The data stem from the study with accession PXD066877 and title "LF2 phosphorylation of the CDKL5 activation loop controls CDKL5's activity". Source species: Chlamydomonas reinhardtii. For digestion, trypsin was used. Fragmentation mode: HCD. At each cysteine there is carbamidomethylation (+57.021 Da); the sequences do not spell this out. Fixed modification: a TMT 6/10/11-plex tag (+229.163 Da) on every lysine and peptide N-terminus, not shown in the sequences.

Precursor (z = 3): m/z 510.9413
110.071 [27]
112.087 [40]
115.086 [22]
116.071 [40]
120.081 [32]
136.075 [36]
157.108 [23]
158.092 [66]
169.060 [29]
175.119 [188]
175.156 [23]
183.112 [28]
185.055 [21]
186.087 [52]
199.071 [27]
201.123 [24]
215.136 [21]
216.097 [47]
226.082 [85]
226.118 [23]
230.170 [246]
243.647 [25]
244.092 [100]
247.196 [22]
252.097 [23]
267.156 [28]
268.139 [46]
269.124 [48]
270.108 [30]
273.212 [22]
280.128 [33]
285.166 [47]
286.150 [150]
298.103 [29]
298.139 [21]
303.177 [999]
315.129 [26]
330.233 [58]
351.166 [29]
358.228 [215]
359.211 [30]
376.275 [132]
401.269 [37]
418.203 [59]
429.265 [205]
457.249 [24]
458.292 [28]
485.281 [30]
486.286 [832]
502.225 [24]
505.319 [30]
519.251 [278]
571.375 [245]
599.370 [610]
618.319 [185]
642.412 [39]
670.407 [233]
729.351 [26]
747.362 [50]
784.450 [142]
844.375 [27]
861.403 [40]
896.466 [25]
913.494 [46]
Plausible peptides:
- QAGLANEVTDQR	confident, 99%
Calculated mass: 1529.8001 Da | Error: +1.3 ppm | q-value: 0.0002 | Protein match: Uncharacterized protein (CHLRE_04g217914v5, A0A2K3DTF4) | Organism: Chlamydomonas reinhardtii | Precursor neutral mass: 1529.802 Da | Stretches of unproven order: none
Fragment ions:
175.12 → y1
303.18 → y2
418.20 → y3
519.25 → y4
618.32 → y5
747.36 → y6
861.40 → y7
358.23 → b1
429.27 → b2
486.29 → b3
599.37 → b4
670.41 → b5
784.45 → b6
913.49 → b7
157.11 → y1-H2O
158.09 → y1-NH3
285.17 → y2-H2O
286.15 → y2-NH3
502.23 → y4-NH3
729.35 → y6-H2O
844.38 → y7-NH3
896.47 → b7-NH3
330.23 → a1
401.27 → a2
458.29 → a3
571.38 → a4
642.41 → a5
183.11 → internal-VT-H2O
186.09 → internal-AN
201.12 → internal-VT
216.10 → internal-NE-CO
226.08 → internal-NE-H2O
244.09 → internal-NE
315.13 → internal-ANE
112.09 → imm. R-NH3
230.17 → intact tag